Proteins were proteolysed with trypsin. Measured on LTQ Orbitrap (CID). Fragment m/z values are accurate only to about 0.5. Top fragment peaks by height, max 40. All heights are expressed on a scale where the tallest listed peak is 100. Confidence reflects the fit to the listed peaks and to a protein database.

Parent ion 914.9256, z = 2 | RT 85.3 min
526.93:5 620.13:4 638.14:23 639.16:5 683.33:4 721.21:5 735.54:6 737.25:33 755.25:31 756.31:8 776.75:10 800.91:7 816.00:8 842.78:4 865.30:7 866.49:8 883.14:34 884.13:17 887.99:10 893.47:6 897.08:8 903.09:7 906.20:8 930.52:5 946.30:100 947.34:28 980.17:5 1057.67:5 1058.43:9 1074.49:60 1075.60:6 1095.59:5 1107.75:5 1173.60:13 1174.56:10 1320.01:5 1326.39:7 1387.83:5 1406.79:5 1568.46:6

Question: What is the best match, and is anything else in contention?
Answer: EFTDYVQPNMTLENK
Confidence: 99%

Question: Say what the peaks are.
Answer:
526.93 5 none
620.13 4 none
638.14 23 b5-H2O
639.16 5 b5-H2O 13C
683.33 4 none
721.21 5 none
735.54 6 none
737.25 33 b6-H2O
755.25 31 b6
756.31 8 b6 13C
776.75 10 y13++
800.91 7 none
816.00 8 none
842.78 4 none
865.30 7 b7-H2O
866.49 8 none
883.14 34 b7
884.13 17 b7 13C
887.99 10 none
893.47 6 none
897.08 8 none
903.09 7 none
906.20 8 none
930.52 5 none
946.30 100 y8
947.34 28 y8 13C
980.17 5 b8
1057.67 5 none
1058.43 9 none
1074.49 60 y9
1075.60 6 y9 13C
1095.59 5 none
1107.75 5 none
1173.60 13 y10
1174.56 10 y10 13C
1320.01 5 none
1326.39 7 b11
1387.83 5 none
1406.79 5 none
1568.46 6 b13

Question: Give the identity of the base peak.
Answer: The peak at m/z 946.30 comes from y8, that is, the last 8 residues (PNMTLENK), charge 1+.

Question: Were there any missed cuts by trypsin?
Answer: There are none.